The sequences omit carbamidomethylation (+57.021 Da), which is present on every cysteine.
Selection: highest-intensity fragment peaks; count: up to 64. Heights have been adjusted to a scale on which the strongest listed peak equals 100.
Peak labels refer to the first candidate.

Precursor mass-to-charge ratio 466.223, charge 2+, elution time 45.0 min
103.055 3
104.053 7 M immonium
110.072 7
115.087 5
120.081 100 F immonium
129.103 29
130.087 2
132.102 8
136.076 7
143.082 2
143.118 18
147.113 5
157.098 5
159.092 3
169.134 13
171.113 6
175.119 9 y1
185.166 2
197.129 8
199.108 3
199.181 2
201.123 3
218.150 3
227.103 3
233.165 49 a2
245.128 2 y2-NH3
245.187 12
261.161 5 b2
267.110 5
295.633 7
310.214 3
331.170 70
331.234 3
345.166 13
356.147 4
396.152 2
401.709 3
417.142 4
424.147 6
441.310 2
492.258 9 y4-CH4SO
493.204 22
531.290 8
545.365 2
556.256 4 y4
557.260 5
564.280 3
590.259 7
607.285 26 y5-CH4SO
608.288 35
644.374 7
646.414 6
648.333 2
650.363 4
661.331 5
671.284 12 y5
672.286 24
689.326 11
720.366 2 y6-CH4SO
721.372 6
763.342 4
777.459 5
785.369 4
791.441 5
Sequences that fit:
* FIDFM(+15.99)SR - 25%
Observed mass: 930.431 Da

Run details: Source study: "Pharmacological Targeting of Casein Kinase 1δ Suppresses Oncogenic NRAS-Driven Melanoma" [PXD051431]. The sample under study is from Homo sapiens. Sample conditions: strain: SK-MEL-103; material: cells; treatment: bait: FLAG-S-NRAS Q61R; extract: tandem affinity purification (anti-FLAG then S-protein). Digest: trypsin. How were the spectra acquired? On Q Exactive, using HCD.